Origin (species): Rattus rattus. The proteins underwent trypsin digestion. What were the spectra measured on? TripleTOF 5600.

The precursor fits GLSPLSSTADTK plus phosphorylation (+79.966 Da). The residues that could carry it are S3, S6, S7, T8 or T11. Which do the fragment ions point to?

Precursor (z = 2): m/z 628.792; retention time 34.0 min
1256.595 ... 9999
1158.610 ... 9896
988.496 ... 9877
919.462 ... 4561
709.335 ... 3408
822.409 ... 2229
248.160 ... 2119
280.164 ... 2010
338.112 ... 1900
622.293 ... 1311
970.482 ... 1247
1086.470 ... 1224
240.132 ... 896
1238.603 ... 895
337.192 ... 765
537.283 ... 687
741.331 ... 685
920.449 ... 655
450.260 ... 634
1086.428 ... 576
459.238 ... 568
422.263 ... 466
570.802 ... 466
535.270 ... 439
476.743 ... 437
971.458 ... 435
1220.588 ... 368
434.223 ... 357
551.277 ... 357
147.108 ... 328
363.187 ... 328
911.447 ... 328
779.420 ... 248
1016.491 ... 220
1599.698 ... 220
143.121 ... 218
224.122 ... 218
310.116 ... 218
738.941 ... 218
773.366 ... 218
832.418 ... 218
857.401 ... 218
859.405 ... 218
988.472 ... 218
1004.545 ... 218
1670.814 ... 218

Putting the modification on S3 matches y(7) at 709.335, y(8) at 822.409 and y(9) at 919.462; putting it on S6 does not. Putting the modification on S3 matches y(7) at 709.335, y(8) at 822.409 and y(9) at 919.462; putting it on S7 does not. Modification at S3 explains y(7) at 709.335, y(8) at 822.409 and y(9) at 919.462; modification at T8 does not. The modified residue is S3: GLS(+79.97)PLSSTADTK.

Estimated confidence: 0.99
Assigned peaks: b(3)-H3PO4 = 240.132; y(2) = 248.160; a(3) = 310.116; b(3) = 338.112; y(3) = 363.187; y(4) = 434.223; y(5) = 535.270; y(7) = 709.335; y(8) = 822.409; b(10)-H3PO4 = 911.447; y(9) = 919.462; y(10)-H3PO4 = 988.496; y(10) = 1086.470